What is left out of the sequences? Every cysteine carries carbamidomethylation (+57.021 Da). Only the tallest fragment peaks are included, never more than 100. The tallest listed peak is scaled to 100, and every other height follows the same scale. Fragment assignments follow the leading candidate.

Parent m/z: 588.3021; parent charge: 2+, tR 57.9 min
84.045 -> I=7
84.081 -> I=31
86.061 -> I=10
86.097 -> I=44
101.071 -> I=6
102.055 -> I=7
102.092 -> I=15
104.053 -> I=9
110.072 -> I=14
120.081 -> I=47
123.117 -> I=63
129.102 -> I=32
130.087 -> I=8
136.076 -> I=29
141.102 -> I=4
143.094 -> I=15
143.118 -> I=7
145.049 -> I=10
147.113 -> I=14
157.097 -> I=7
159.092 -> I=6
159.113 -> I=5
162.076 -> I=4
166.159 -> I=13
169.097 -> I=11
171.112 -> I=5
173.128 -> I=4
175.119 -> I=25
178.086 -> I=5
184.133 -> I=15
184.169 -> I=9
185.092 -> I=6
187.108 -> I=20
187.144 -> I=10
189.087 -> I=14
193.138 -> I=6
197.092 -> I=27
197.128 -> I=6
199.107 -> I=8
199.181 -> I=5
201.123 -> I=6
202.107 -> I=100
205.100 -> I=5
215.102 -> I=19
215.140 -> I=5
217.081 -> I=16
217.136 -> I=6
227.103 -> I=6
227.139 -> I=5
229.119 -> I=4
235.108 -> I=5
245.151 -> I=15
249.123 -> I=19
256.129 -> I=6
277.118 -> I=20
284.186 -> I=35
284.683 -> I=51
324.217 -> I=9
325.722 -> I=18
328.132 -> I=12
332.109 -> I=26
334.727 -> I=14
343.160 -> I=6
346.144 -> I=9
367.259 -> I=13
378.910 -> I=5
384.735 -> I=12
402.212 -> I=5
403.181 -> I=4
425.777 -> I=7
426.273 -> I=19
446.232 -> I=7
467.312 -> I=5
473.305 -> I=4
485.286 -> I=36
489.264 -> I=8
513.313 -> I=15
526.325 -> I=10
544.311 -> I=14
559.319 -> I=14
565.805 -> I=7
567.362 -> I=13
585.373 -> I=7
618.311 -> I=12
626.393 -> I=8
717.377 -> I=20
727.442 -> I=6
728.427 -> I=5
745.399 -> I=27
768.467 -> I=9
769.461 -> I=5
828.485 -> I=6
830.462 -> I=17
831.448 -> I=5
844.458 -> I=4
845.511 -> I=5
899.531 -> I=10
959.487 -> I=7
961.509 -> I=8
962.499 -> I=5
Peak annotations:
ion	m/z
imm(L/I)	86.10
y1-H2O	129.10
imm(K-NH3)	84.08
b2-H2O	197.09
a2	187.11
y6	717.38
b2	215.10
y7	830.46
y1	147.11
b3-H2O	328.13
y5	618.31
a1	86.06
imm(M)	104.05
b3	346.14
y8	961.51
y4	489.26
y1-NH3	130.09
imm(E)	102.06
imm(E-H2O)	84.05
Suggested sequence: [Acetyl]-ATMLVENVEK (about even, 60%); something else (about even, 40%)

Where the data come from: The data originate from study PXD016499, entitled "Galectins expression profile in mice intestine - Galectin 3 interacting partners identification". Taxonomy: Mus musculus. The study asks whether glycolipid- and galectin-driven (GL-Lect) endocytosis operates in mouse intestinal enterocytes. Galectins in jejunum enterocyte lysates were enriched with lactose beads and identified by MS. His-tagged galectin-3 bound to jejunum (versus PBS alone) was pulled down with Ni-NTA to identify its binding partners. Experimental condition: strain: C57BL/6; material: jejunum enterocytes. Proteolytic enzyme: trypsin. Precursor fragmentation: HCD.